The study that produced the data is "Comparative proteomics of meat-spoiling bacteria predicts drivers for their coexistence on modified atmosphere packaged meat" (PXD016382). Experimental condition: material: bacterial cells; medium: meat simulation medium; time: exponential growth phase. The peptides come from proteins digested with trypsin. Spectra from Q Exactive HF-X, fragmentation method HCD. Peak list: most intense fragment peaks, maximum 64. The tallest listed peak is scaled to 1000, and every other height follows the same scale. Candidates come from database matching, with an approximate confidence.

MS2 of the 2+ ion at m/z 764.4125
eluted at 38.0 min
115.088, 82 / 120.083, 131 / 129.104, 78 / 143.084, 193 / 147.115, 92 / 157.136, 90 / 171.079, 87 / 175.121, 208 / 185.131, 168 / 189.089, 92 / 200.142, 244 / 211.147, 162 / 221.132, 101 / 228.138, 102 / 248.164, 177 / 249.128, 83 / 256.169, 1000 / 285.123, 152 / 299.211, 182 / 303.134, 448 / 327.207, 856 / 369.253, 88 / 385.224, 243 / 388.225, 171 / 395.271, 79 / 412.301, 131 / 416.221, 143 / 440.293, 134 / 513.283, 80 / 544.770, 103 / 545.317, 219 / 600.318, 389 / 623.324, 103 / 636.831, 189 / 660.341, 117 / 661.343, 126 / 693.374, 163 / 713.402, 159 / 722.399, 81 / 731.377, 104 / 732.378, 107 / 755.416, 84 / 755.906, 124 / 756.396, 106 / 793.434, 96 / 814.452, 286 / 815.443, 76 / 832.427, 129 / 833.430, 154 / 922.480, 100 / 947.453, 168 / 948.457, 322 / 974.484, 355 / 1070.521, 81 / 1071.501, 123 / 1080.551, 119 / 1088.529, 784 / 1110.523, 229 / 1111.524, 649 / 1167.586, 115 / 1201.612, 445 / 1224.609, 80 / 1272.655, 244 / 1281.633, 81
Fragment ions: 147.12 is y1, 248.16 is y2, 385.22 is y3, 513.28 is y4, 600.32 is y5, 713.40 is y6, 814.45 is y7, 974.48 is y8, 1088.53 is y9, 544.77 is y9++, 1201.61 is y10, 1272.66 is y11, 636.83 is y11++, 693.37 is y12++, 143.08 is b2, 256.17 is b3, 327.21 is b4, 440.29 is b5, 129.10 is y1-H2O, 1070.52 is y9-H2O, 1071.50 is y9-NH3, 115.09 is a2, 299.21 is a4, 157.14 is internal-AL-CO, 185.13 is internal-AL, 200.14 is internal-LN-CO, 228.14 is internal-LN, 369.25 is internal-ALAL
Call: AALALNC[+57.0215]TISQHTK
Match confidence: 99%
Mods: carbamidomethylation on C7
Elemental formula: C64H110N20O21S
Monoisotopic mass: 1526.7875 Da
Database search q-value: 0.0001
From protein: Aspartyl/glutamyl-tRNA(Asn/Gln) amidotransferase subunit B (gatB, A0AAW9JTS0)
Location: 62-75
Taxon: Carnobacterium maltaromaticum
Observed mass: 1526.810 Da
Another precursor seems to contribute: FTNSGTEAVM[+15.9949]STIR, charge 2, m/z 765.38; its peaks: 175.12 is y1, 249.13 is b2, 623.32 is y5, 722.40 is y6, 793.43 is y7, 922.48 is y8, 1080.55 is y10, 1167.59 is y11, 1281.63 is y12